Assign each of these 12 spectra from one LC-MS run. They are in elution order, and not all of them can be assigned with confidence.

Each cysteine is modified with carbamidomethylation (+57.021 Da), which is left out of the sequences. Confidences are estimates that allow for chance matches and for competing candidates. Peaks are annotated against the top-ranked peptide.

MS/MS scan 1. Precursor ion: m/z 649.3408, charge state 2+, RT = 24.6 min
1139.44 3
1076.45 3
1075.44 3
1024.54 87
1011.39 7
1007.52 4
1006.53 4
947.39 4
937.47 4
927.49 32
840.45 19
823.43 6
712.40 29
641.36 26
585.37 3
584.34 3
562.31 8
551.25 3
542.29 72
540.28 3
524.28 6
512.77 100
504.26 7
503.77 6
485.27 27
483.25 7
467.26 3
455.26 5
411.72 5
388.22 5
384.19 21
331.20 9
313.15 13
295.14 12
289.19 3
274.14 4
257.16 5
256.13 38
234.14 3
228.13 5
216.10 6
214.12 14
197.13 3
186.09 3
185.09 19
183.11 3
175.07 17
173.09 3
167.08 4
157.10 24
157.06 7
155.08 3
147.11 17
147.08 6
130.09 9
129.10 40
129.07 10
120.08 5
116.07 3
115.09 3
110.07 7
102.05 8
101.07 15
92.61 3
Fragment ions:
| m/z | ion |
|---|---|
| 101.07 | Q immonium |
| 129.10 | y1-H2O |
| 130.09 | y1-NH3 |
| 147.08 | a2 |
| 147.11 | y1 |
| 155.08 | GP internal |
| 157.06 | b2-H2O |
| 167.08 | PS-H2O internal |
| 175.07 | b2 |
| 185.09 | PS internal |
| 197.13 | VP internal |
| 216.10 | SQ internal |
| 228.13 | AVG internal |
| 234.14 | y2 |
| 256.13 | b3-H2O |
| 274.14 | b3 |
| 295.14 | PSQ-H2O internal |
| 313.15 | PSQ internal |
| 331.20 | y3 |
| 384.19 | PSQA internal |
| 388.22 | y4 |
| 411.72 | y9-H2O++ |
| 467.26 | y5-H2O |
| 483.25 | PSQAV internal |
| 485.27 | y5 |
| 503.77 | y11-H2O++ |
| 504.26 | y11-NH3++ |
| 512.77 | y11++ |
| 524.28 | y6-H2O |
| 540.28 | PSQAVG internal |
| 542.29 | y6 |
| 562.31 | y12++ |
| 641.36 | y7 |
| 712.40 | y8 |
| 823.43 | y9-NH3 |
| 840.45 | y9 |
| 927.49 | y10 |
| 1006.53 | y11-H2O |
| 1024.54 | y11 |
Candidate peptides: {"SSVPSQAVGPGPSK": 0.99}
Calculated monoisotopic mass: 1296.6674 Da; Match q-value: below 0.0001
Probable co-eluting peptide: GVGASDEEM(ox)DAAK, charge 2, m/z 648.27; its peaks: b2 157.10, b3 214.12, y3 289.19, y5 551.25, y9 1011.39, y11 1139.44

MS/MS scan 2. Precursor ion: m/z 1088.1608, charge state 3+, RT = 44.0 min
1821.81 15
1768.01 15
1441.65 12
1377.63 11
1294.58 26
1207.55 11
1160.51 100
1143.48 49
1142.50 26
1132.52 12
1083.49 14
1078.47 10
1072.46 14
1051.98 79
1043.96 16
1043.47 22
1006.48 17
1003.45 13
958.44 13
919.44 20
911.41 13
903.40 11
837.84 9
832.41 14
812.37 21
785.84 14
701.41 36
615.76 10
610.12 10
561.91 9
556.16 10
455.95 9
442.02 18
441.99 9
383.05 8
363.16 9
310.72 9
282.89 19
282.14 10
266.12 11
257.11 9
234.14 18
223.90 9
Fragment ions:
| m/z | ion |
|---|---|
| 234.14 | y2 |
| 266.12 | HQ internal |
| 282.14 | PPS internal |
| 363.16 | b3 |
| 812.37 | b8-H2O |
| 832.41 | y9 |
| 911.41 | y19++ |
| 919.44 | y10 |
| 958.44 | b9 |
| 1003.45 | y21++ |
| 1006.48 | y11 |
| 1043.47 | y22-NH3++ |
| 1051.98 | y22++ |
| 1072.46 | b10-NH3 |
| 1132.52 | a11 |
| 1142.50 | b11-H2O |
| 1143.48 | b11-NH3 |
| 1160.51 | b11 |
| 1207.55 | y13 |
| 1294.58 | y14 |
| 1377.63 | y15-H2O |
| 1441.65 | b14 |
| 1821.81 | y19 |
Candidate peptides: {"QAYVSSGHQMAPPSPNTNTSSNSSGGGGEQLSK": 0.90}
Calculated monoisotopic mass: 3261.4593 Da; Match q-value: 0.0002

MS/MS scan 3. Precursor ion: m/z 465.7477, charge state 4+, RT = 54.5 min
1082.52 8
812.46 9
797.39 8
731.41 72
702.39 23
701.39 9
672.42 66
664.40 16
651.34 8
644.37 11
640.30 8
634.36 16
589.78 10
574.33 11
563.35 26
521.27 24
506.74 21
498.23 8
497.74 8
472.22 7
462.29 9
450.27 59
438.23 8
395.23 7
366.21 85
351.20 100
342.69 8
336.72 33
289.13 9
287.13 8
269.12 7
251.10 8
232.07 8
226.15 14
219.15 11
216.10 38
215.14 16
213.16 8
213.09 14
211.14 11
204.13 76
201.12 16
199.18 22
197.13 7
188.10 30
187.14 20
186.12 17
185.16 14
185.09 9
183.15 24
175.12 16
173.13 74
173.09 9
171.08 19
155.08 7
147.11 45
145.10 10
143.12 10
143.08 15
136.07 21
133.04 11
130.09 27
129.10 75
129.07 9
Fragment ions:
| m/z | ion |
|---|---|
| 129.10 | y1-H2O |
| 130.09 | y1-NH3 |
| 133.04 | C(cam) immonium |
| 147.11 | y1 |
| 186.12 | y2-H2O |
| 188.10 | a2 |
| 204.13 | y2 |
| 216.10 | b2 |
| 269.12 | b3-H2O |
| 287.13 | b3 |
| 351.20 | y3 |
| 438.23 | PKPD internal |
| 450.27 | y4 |
| 497.74 | b9-H2O++ |
| 498.23 | b9-NH3++ |
| 506.74 | b9++ |
| 563.35 | y5 |
| 589.78 | b11-H2O++ |
| 634.36 | y12-H2O++ |
| 640.30 | b12-H2O++ |
| 664.40 | y6 |
Candidate peptides: {"NTACKPKPDPSTLVFGK": 0.99}
Calculated monoisotopic mass: 1858.9611 Da; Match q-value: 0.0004

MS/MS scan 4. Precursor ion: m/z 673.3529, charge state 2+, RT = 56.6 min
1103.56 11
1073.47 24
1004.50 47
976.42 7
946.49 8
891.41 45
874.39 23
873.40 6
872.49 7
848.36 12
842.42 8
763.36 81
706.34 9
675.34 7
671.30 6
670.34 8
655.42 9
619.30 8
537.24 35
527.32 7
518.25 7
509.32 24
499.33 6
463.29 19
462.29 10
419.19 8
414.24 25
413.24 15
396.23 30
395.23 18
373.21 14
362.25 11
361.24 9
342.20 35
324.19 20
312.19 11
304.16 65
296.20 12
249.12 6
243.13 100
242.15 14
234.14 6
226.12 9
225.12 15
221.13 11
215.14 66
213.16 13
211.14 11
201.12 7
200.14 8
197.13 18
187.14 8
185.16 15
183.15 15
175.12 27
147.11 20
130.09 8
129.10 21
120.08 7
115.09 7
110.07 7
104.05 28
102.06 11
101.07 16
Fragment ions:
| m/z | ion |
|---|---|
| 101.07 | Q immonium |
| 102.06 | a1 |
| 175.12 | y1 |
| 185.16 | LV-CO internal |
| 201.12 | TV internal |
| 213.16 | LV internal |
| 215.14 | a2 |
| 225.12 | b2-H2O |
| 242.15 | LQ internal |
| 243.13 | b2 |
| 304.16 | y2 |
| 324.19 | b3-H2O |
| 342.20 | b3 |
| 419.19 | y3 |
| 518.25 | y4 |
| 619.30 | y5 |
| 706.34 | y6 |
| 763.36 | y7 |
| 873.40 | y8-H2O |
| 874.39 | y8-NH3 |
| 891.41 | y8 |
| 1004.50 | y9 |
| 1103.56 | y10 |
Candidate peptides: {"ELVLQGSTVDER": 0.99}
Calculated monoisotopic mass: 1344.6885 Da; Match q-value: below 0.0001

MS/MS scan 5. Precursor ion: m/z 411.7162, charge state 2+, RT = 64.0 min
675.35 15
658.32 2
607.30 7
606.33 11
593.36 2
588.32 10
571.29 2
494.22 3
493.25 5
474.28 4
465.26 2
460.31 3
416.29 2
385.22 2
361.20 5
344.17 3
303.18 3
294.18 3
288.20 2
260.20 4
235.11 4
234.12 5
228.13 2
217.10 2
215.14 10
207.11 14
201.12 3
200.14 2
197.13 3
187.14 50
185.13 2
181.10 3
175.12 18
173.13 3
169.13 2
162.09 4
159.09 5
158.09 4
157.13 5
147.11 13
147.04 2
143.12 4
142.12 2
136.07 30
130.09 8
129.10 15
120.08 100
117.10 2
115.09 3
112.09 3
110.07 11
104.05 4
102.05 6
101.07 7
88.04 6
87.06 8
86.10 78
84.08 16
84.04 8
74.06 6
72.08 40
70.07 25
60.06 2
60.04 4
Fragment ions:
| m/z | ion |
|---|---|
| 60.04 | a1 |
| 84.04 | E-H2O immonium |
| 102.05 | E immonium |
| 112.09 | R-NH3 immonium |
| 120.08 | F immonium |
| 158.09 | y1-NH3 |
| 175.12 | y1 |
| 207.11 | a2 |
| 217.10 | b2-H2O |
| 235.11 | b2 |
| 303.18 | y3 |
| 571.29 | y5-NH3 |
| 588.32 | y5 |
Candidate peptides: {"SFREAGR": 0.75}

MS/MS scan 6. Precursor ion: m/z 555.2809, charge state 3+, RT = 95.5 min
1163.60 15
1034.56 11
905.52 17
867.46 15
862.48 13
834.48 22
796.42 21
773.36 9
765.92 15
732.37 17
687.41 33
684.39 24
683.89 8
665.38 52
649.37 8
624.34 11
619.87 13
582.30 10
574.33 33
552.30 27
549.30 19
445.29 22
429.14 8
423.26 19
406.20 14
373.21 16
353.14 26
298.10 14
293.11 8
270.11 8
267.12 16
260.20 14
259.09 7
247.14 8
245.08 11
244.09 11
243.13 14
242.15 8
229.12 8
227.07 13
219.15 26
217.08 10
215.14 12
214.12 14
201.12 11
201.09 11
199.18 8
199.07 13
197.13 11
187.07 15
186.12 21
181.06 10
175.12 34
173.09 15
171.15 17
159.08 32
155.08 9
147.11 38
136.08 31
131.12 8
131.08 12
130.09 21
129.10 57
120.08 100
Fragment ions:
| m/z | ion |
|---|---|
| 120.08 | F immonium |
| 131.08 | a2 |
| 159.08 | b2 |
| 175.12 | y1 |
| 270.11 | b3-H2O |
| 445.29 | y4 |
| 574.33 | y5 |
| 582.30 | y10++ |
| 687.41 | y6 |
| 834.48 | y7 |
| 905.52 | y8 |
| 1034.56 | y9 |
| 1163.60 | y10 |
Candidate peptides: {"TGENVEEAFLEAAKR": 0.99}
Calculated monoisotopic mass: 1662.8213 Da; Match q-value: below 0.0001

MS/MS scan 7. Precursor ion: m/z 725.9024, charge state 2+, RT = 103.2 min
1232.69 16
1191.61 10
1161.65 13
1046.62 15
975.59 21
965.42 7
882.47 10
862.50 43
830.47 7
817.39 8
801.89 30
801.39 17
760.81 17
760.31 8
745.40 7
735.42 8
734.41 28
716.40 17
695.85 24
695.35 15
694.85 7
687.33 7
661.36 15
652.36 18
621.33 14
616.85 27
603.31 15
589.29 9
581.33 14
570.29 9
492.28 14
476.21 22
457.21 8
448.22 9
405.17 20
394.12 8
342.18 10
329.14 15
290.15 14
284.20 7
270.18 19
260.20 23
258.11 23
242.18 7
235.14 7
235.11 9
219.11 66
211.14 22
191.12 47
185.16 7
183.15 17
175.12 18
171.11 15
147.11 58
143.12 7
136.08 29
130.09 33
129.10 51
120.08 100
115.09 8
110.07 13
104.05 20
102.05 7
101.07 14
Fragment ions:
| m/z | ion |
|---|---|
| 102.05 | E immonium |
| 104.05 | M immonium |
| 120.08 | F immonium |
| 129.10 | y1-H2O |
| 130.09 | y1-NH3 |
| 147.11 | y1 |
| 191.12 | a2 |
| 219.11 | b2 |
| 242.18 | y2-H2O |
| 258.11 | AAD internal |
| 260.20 | y2 |
| 290.15 | b3 |
| 329.14 | AADA internal |
| 405.17 | b4 |
| 448.22 | a5 |
| 476.21 | b5 |
| 492.28 | y4 |
| 581.33 | y10++ |
| 589.29 | b6 |
| 603.31 | y5-H2O |
| 616.85 | y11++ |
| 621.33 | y5 |
| 652.36 | y12++ |
| 716.40 | y6-H2O |
| 734.41 | y6 |
| 830.47 | b8 |
| 862.50 | y7 |
| 975.59 | y8 |
| 1046.62 | y9 |
| 1161.65 | y10 |
| 1191.61 | b11 |
| 1232.69 | y11 |
Candidate peptides: {"FAADAIKLETMIK": 0.99}
Calculated monoisotopic mass: 1449.7901 Da; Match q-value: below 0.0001

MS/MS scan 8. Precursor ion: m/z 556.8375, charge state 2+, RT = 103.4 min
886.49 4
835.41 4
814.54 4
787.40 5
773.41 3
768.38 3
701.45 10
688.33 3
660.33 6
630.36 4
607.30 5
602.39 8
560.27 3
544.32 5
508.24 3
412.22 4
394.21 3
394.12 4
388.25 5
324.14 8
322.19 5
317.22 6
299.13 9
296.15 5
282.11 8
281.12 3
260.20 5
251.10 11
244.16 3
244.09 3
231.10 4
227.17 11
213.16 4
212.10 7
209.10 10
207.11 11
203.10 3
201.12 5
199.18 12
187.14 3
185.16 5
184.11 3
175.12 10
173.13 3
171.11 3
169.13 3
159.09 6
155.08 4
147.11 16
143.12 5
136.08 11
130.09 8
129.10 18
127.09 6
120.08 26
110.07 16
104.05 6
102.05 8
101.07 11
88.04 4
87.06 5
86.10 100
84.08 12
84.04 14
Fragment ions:
| m/z | ion |
|---|---|
| 84.08 | K-NH3 immonium |
| 86.10 | L/I immonium |
| 87.06 | N immonium |
| 88.04 | D immonium |
| 129.10 | y1-H2O |
| 130.09 | y1-NH3 |
| 147.11 | y1 |
| 199.18 | a2 |
| 227.17 | b2 |
| 660.33 | y7 |
| 773.41 | y8 |
| 886.49 | y9 |
Candidate peptides: {"ILLLGLDNGGK": 0.90}
Calculated monoisotopic mass: 1111.6601 Da; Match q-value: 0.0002

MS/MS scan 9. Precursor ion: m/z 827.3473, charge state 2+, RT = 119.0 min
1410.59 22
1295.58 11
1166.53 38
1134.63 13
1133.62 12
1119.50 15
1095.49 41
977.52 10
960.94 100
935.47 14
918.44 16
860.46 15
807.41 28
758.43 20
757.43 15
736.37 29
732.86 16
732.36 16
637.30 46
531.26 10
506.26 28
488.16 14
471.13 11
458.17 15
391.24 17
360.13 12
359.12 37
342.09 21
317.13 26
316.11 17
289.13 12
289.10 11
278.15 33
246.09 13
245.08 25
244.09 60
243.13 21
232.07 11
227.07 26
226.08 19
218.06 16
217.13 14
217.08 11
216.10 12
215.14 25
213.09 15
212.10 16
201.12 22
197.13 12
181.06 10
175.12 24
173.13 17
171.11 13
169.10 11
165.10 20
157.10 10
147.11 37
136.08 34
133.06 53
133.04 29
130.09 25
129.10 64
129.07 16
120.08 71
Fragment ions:
| m/z | ion |
|---|---|
| 129.10 | y1-H2O |
| 130.09 | y1-NH3 |
| 133.04 | C(cam) immonium |
| 147.11 | y1 |
| 216.10 | a2 |
| 226.08 | b2-H2O |
| 227.07 | b2-NH3 |
| 244.09 | b2 |
| 278.15 | y2 |
| 316.11 | DEA internal |
| 342.09 | b3-NH3 |
| 359.12 | b3 |
| 360.13 | ACQ internal |
| 391.24 | y3 |
| 471.13 | b4-NH3 |
| 488.16 | b4 |
| 506.26 | y4 |
| 637.30 | y5 |
| 736.37 | y6 |
| 807.41 | y7 |
| 918.44 | y8-NH3 |
| 935.47 | y8 |
| 1095.49 | y9 |
| 1166.53 | y10 |
| 1295.58 | y11 |
| 1410.59 | y12 |
Candidate peptides: {"DQDEACQAVMDIMK": 0.99}
Calculated monoisotopic mass: 1652.6844 Da; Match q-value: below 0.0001

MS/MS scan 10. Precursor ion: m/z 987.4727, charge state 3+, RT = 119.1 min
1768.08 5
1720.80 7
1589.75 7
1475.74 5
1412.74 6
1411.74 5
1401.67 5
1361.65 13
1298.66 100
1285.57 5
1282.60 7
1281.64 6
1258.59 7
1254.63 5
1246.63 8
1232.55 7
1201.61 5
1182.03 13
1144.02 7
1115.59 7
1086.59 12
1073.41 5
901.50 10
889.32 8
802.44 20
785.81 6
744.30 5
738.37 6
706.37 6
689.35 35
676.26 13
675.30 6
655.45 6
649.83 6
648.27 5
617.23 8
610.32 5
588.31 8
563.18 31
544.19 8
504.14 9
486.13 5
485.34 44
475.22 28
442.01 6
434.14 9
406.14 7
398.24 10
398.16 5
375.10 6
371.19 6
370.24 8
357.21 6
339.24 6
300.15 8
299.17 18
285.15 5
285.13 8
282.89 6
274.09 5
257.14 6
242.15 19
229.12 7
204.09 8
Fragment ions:
| m/z | ion |
|---|---|
| 242.15 | b2 |
| 285.15 | QGV internal |
| 299.17 | b3 |
| 339.24 | PLK internal |
| 357.21 | GVVT internal |
| 370.24 | a4 |
| 398.24 | b4 |
| 485.34 | y4 |
| 544.19 | PSEDD internal |
| 655.45 | y6 |
| 1115.59 | y10 |
| 1182.03 | y21++ |
| 1232.55 | y22++ |
| 1246.63 | y11 |
| 1361.65 | y12 |
| 1589.75 | y14 |
| 1720.80 | y15 |
Candidate peptides: {"LQGVVTPSEDDVMDIDMSEEDAVPLKK": 0.90}
Calculated monoisotopic mass: 2959.4042 Da; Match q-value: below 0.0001

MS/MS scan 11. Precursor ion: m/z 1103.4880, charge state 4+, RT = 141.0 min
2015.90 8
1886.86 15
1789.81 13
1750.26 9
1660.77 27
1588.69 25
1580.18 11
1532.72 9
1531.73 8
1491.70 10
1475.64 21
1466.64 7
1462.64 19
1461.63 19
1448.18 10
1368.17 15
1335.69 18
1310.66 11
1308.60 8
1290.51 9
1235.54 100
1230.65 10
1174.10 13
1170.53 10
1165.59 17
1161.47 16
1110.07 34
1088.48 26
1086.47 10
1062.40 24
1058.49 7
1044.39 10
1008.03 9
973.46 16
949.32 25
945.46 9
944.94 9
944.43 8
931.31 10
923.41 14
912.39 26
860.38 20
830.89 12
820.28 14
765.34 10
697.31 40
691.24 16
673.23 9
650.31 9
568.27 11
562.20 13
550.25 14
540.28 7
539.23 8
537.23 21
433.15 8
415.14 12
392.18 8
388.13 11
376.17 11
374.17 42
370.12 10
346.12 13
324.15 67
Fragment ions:
| m/z | ion |
|---|---|
| 324.15 | PEP internal |
| 346.12 | SEE internal |
| 370.12 | EEE-H2O internal |
| 374.17 | EPF internal |
| 376.17 | y3 |
| 388.13 | EEE internal |
| 392.18 | YID internal |
| 415.14 | b4-H2O |
| 433.15 | b4 |
| 537.23 | PFEY internal |
| 539.23 | y4 |
| 550.25 | PEPPE internal |
| 562.20 | b5 |
| 568.27 | PPEPF internal |
| 650.31 | PFEYI internal |
| 673.23 | b6-H2O |
| 691.24 | b6 |
| 697.31 | PPEPFE internal |
| 765.34 | PFEYID internal |
| 820.28 | b7 |
| 912.39 | y7 |
| 931.31 | b8-H2O |
| 949.32 | b8 |
| 1044.39 | b9-H2O |
| 1062.40 | b9 |
| 1161.47 | b10 |
| 1235.54 | y10 |
| 1290.51 | b11 |
| 1461.63 | y12 |
| 1462.64 | y12 isotope |
| 1466.64 | b26-H2O++ |
| 1475.64 | b26++ |
| 1580.18 | b28-NH3++ |
| 1588.69 | b28++ |
| 1750.26 | b31++ |
Candidate peptides: {"DTSEEEEELVEPVSAHGPKIEEEEQEPEPPEPFEYIDE": 0.90}
Calculated monoisotopic mass: 4409.9235 Da; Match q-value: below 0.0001

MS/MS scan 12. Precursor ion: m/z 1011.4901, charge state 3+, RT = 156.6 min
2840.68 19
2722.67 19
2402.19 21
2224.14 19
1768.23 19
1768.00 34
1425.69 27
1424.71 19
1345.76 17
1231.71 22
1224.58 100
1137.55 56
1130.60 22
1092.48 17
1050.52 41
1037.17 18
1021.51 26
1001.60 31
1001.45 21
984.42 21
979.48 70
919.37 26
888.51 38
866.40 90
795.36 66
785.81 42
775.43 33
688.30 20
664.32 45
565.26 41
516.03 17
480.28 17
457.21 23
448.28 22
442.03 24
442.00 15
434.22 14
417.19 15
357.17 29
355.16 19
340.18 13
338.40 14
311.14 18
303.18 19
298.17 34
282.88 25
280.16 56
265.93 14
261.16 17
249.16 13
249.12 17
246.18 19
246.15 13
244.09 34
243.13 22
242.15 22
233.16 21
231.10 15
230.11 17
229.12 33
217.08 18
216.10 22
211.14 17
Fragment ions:
| m/z | ion |
|---|---|
| 246.15 | y2 |
| 280.16 | SPL-H2O internal |
| 298.17 | SPL internal |
| 303.18 | y3 |
| 417.19 | y4-NH3 |
| 434.22 | y4 |
| 565.26 | y5 |
| 664.32 | y6 |
| 795.36 | y7 |
| 866.40 | y8 |
| 979.48 | y9 |
| 984.42 | b10-NH3 |
| 1001.45 | b10 |
| 1050.52 | y10 |
| 1137.55 | y11 |
| 1224.58 | y12 |
| 1424.71 | y14 |
Candidate peptides: {"LSDNDATANVFYSPLSISSALAMVMMGAR": 0.90}
Calculated monoisotopic mass: 3031.4453 Da; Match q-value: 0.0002

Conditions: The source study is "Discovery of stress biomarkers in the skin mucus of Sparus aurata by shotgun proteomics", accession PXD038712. Sample from Sparus aurata. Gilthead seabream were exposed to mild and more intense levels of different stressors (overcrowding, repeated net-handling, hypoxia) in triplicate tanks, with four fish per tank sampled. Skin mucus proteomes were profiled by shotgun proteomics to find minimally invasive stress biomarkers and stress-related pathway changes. Sample details: material: skin mucus; treatment: hypoxia. Digestion of the proteins employed trypsin. MS/MS acquired on Q Exactive.